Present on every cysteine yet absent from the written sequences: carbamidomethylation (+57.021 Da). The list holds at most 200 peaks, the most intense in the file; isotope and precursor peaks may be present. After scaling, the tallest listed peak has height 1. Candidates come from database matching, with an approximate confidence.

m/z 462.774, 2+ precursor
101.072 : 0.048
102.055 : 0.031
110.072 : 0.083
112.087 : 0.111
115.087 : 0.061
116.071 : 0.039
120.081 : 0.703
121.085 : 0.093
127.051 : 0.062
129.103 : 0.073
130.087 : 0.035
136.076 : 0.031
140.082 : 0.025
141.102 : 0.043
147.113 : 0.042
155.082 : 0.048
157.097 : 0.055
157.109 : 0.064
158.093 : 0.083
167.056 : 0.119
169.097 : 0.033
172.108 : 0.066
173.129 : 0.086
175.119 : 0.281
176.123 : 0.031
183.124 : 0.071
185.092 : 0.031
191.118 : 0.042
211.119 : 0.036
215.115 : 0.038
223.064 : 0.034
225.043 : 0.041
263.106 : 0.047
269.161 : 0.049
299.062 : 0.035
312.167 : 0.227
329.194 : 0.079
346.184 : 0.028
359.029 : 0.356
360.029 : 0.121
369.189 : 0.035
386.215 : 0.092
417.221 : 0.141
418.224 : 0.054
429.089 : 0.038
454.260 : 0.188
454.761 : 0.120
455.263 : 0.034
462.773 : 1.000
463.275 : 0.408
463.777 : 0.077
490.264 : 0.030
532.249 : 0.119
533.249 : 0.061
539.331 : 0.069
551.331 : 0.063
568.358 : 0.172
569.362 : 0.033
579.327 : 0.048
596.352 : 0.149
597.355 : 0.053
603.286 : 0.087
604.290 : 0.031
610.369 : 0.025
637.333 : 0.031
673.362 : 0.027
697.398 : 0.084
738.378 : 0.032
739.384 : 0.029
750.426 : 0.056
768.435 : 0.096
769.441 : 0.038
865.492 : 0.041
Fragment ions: 175.119 y1; 329.194 y3; 539.331 y5; 610.369 y6; 697.398 y7; 768.435 y8; 386.215 b4; 596.352 b6; 750.426 b8; 157.109 y1-H2O; 158.093 y1-NH3; 215.115 y2-NH3; 312.167 y3-NH3; 211.119 b2-NH3; 369.189 b4-NH3; 579.327 b6-NH3; 568.358 a6; 454.260 precursor-NH3^2; 462.773 precursor^2; 112.087 Imm-R-NH3; 176.123 y1 isotope; 454.761 precursor-NH3^2 isotope; 455.263 precursor-NH3^2 2nd isotope; 463.275 precursor^2 isotope; 463.777 precursor^2 2nd isotope; 569.362 a6 isotope; 597.355 b6 isotope; 769.441 y8 isotope
Matches:
#1 RASAPLPGR, 0.99
Modified residues: none
Chemical formula: C39H69N15O11
Share of listed intensity explained: 52%
Source protein: Heat shock protein beta-6 (HSPB6, A0A3Q2HPI8)
Precursor neutral mass: 923.533 Da
Order taken from the database: P5-L6, P7-G8
Probable second peptide in the scan: GDFADAGNR (2+, m/z 461.71): 346.184 y3; 417.221 y4; 532.249 y5; 603.286 y6

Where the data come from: The origin of the sample is Equus caballus. Sample conditions: material: synovial fluid; extract: ProteoMiner depleted. Digestion enzyme: trypsin. Which instrument? Q Exactive.